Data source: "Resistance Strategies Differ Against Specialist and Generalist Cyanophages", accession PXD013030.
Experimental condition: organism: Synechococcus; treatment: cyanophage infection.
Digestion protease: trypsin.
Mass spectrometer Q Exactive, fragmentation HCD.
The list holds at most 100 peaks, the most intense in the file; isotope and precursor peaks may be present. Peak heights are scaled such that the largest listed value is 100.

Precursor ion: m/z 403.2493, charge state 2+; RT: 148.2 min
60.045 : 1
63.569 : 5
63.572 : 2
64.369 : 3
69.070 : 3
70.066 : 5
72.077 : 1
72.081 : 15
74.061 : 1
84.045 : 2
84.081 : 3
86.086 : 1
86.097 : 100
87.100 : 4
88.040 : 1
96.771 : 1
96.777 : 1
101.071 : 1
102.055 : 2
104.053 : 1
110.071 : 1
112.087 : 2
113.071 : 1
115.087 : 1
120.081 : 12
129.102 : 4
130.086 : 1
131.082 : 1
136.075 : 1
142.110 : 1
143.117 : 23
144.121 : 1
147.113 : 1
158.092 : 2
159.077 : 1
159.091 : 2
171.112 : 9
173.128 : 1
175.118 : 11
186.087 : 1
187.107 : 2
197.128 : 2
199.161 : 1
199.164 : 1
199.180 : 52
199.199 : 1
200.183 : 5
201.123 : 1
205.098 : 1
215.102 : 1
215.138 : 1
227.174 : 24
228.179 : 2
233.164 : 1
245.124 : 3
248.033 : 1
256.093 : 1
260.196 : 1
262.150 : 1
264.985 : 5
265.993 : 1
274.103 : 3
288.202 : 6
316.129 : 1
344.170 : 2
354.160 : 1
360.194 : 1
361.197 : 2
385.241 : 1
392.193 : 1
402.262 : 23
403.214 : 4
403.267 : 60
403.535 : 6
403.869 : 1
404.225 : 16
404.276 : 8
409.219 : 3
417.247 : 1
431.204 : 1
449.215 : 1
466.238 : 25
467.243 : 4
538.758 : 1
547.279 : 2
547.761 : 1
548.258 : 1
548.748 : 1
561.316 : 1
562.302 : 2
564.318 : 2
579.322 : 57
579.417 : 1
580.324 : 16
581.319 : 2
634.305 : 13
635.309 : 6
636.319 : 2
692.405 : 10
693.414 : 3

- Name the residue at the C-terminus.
  R = arginine.

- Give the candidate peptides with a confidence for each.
  ILLGFSR
Certainty: 99%
Competing matches: nothing close

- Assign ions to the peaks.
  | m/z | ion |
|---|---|
| 60.045 | S immonium |
| 86.097 | L/I immonium |
| 87.100 | L/I immonium iso1 |
| 112.087 | R-NH3 immonium |
| 120.081 | F immonium |
| 143.117 | int LG-CO |
| 144.121 | int LG-CO iso1 |
| 158.092 | y1-NH3 |
| 171.112 | int LG |
| 175.118 | y1 |
| 199.180 | a2 |
| 200.183 | a2 iso1 |
| 205.098 | int GF |
| 227.174 | b2 |
| 228.179 | b2 iso1 |
| 245.124 | y2-NH3 |
| 262.150 | y2 |
| 392.193 | y3-NH3 |
| 409.219 | y3 |
| 449.215 | y4-NH3 |
| 466.238 | y4 |
| 467.243 | y4 iso1 |
| 561.316 | y5-H2O |
| 579.322 | y5 |
| 580.324 | y5 iso1 |
| 692.405 | y6 |
| 693.414 | y6 iso1 |

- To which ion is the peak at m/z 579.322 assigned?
  The peak at m/z 579.322 is the ion y5, which here means the last 5 residues (LGFSR), charge 1+.

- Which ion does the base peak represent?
  The peak at m/z 86.097 comes from L/I immonium, that is, the immonium ion of leucine or isoleucine.

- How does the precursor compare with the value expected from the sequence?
  The m/z calculates to 403.2502, so the error is -2.1 ppm.

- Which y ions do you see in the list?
  y1, y2, y3, y4, y5 and y6.